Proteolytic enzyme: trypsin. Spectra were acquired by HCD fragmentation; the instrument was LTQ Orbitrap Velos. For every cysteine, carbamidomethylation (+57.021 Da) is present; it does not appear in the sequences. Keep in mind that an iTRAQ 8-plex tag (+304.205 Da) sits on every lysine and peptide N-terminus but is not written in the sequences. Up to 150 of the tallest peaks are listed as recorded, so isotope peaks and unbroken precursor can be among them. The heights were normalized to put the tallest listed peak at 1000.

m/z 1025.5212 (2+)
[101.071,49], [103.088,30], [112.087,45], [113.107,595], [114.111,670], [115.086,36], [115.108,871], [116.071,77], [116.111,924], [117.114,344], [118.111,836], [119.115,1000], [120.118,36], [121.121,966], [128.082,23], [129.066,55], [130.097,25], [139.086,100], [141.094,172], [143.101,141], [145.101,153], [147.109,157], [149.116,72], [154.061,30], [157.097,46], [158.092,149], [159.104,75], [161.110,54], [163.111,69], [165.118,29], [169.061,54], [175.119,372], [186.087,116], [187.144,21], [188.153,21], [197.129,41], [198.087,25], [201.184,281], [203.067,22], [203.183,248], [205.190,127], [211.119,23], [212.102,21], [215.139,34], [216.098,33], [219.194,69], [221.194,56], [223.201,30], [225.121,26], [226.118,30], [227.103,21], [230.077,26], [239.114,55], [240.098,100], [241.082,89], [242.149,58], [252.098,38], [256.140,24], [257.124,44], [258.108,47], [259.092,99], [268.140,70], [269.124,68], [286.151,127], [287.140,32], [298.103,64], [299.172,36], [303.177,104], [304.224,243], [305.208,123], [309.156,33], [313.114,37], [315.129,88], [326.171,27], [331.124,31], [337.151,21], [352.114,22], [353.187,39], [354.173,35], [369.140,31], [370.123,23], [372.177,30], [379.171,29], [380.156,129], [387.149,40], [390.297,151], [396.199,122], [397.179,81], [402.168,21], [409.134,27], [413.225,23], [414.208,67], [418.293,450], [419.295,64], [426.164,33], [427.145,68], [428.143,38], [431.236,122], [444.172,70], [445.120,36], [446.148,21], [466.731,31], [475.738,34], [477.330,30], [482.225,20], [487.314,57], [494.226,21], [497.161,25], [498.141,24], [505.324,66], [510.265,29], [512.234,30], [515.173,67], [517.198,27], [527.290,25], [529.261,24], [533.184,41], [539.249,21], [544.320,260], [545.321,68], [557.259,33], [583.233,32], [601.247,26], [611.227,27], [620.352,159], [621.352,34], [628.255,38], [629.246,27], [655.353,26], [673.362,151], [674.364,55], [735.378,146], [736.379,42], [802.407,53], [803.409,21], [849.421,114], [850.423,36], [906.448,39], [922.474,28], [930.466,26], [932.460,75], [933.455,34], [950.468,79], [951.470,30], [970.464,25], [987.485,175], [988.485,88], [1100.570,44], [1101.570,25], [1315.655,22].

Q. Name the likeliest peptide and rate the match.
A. LSDDNTIGQEEIQQR
Assignment confidence: 99%
Alternative assignments: none

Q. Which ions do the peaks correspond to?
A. 101.071 (imm Q); 112.087 (imm R-NH3); 113.107 (reporter ion); 114.111 (reporter ion); 115.108 (reporter ion); 116.111 (reporter ion); 117.114 (reporter ion); 118.111 (reporter ion); 119.115 (reporter ion); 120.118 (reporter ion); 121.121 (reporter ion); 158.092 (y1-NH3); 175.119 (y1); 286.151 (y2-NH3); 299.172 (internal-IGQ); 303.177 (y2); 305.208 (tag ion); 313.114 (internal-DNT-H2O); 315.129 (internal-GQE); 331.124 (internal-DNT); 369.140 (internal-QEE-H2O); 372.177 (internal-EEI); 387.149 (internal-QEE); 390.297 (a1); 413.225 (y3-H2O); 414.208 (y3-NH3); 418.293 (b1); 419.295 (b1 iso1); 431.236 (y3); 444.172 (internal-GQEE); 446.148 (internal-DDNT); 477.330 (a2); 487.314 (b2-H2O); 505.324 (b2); 527.290 (y4-NH3); 544.320 (y4); 545.321 (y4 iso1); 620.352 (b3); 621.352 (b3 iso1); 655.353 (y5-H2O); 673.362 (y5); 674.364 (y5 iso1); 735.378 (b4); 736.379 (b4 iso1); 802.407 (y6); 803.409 (y6 iso1); 849.421 (b5); 850.423 (b5 iso1); 922.474 (a6); 930.466 (y7); 932.460 (b6-H2O); 933.455 (b6-H2O iso1); 950.468 (b6); 951.470 (b6 iso1); 970.464 (y8-NH3); 987.485 (y8); 988.485 (y8 iso1); 1100.570 (y9); 1101.570 (y9 iso1); 1315.655 (y11)

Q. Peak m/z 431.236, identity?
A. m/z: 431.236 | Ion: y3 | Description: the last 3 residues (QQR), charge 1+

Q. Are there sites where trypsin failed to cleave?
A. No, none.